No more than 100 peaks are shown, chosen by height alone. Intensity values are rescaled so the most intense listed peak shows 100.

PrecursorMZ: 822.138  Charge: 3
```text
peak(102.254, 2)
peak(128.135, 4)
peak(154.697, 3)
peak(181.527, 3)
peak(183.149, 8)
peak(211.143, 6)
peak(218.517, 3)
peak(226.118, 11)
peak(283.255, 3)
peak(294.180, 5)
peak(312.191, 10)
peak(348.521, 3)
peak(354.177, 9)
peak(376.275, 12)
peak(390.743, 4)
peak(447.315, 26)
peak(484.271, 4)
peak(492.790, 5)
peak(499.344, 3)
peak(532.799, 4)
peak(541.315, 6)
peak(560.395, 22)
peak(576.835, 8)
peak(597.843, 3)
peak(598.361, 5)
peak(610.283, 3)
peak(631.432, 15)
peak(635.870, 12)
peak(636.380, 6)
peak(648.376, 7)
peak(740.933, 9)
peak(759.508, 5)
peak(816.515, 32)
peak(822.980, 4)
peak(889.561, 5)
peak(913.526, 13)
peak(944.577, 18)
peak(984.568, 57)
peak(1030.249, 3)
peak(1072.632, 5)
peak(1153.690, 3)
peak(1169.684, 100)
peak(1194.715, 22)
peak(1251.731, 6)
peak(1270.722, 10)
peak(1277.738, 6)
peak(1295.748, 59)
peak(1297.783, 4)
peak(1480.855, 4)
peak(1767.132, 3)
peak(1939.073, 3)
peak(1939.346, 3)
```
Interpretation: LK(+229.16)EQGQAPITPQQGQALAK(+229.16)
Probability: 0.90
Other candidates: none close
Modified residues: a TMT 6/10/11-plex tag on K2 and a TMT 6/10/11-plex tag on K19
Elemental formula: C103[13C]8H188N28[15N]2O32
Monoisotopic mass: 2463.4215 Da
Share of listed intensity explained: 87%
Cleavages seen: 13 of 18
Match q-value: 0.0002
Source protein: Rho-related GTP-binding protein RhoG (Rhog, P84096)
Residues: 129-147
Taxon: Mus musculus
Observed mass: 2463.392 Da
Order not fixed by the main ion series: L1-Q6
Peak identities:
tag reporter 128.135
PI-CO internal 183.149
PI internal 211.143
PQ internal 226.118
PIT-H2O internal 294.180
PIT internal 312.191
PQQ internal 354.177
y1 376.275
y2 447.315
b7-NH3(2+) 484.271
b7(2+) 492.790
b8-NH3(2+) 532.799
b8(2+) 541.315
y3 560.395
y9-NH3(2+) 576.835
y4 631.432
y10(2+) 635.870
b10(2+) 648.376
y12(2+) 740.933
y5 759.508
y6 816.515
b6 913.526
y7 944.577
b7 984.568
y8 1072.632
y9 1169.684
b9 1194.715
y10 1270.722
b10-H2O 1277.738
b10 1295.748
y12 1480.855

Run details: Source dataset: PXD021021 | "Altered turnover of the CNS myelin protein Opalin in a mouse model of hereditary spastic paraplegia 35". The biological material was derived from Mus musculus. Sample conditions: material: brain myelin; mixed conditions: wild type and FA2H knockout at 6, 13 and 17 months. enzyme=trypsin. Mass spectrometer: LTQ Orbitrap Velos. Note that fragments of known charge are reported as if singly charged.